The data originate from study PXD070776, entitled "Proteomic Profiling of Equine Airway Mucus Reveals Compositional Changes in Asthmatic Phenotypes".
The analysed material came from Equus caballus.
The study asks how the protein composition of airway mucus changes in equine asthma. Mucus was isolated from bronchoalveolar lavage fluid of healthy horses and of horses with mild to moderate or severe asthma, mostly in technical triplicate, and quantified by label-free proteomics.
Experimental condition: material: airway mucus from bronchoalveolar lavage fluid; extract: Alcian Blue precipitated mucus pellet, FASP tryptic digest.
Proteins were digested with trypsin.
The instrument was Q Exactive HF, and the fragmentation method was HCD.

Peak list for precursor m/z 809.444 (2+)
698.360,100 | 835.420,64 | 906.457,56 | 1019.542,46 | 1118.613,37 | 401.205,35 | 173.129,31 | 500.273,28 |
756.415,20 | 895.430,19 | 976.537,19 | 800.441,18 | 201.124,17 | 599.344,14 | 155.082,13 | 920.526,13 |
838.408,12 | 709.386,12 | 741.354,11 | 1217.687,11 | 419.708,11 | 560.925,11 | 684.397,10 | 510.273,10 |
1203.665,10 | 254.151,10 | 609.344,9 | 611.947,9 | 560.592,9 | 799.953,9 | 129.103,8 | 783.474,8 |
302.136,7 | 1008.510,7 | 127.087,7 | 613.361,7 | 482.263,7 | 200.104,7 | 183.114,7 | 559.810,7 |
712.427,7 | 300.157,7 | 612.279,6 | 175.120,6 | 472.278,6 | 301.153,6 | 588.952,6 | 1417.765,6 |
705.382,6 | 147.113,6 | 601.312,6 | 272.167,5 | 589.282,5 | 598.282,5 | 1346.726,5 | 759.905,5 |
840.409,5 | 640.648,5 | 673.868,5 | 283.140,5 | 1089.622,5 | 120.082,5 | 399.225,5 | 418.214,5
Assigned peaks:
y1+	175.120
y7+	601.312
y8+	698.360
y9+	835.420
y9++	418.214
y10+	906.457
y11+	1019.542
y11++	510.273
y12+	1118.613
y12++	559.810
y13+	1217.687
y13++	609.344
y15+	1417.765
y15++	709.386
y16++	759.905
b2+	201.124
b4+	401.205
b5+	500.273
b6+	599.344
b7+	712.427
b8+	783.474
b9+	920.526
b15+	1346.726
b15++	673.868
b2-H2O+	183.114
b3-H2O+	254.151
b5-H2O+	482.263
a2+	173.129
a5+	472.278
parent-H2O++	800.441
internal PG-CO	127.087
internal PG	155.082
internal AEV	300.157
internal TAE	302.136
internal AEVV	399.225
Match: VTAEVVLAHPGGGSAPR, confident, 99%
PTMs: none
Monoisotopic mass: 1616.8635 Da
Share of listed intensity explained: 71%
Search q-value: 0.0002
Protein's organism: Equus caballus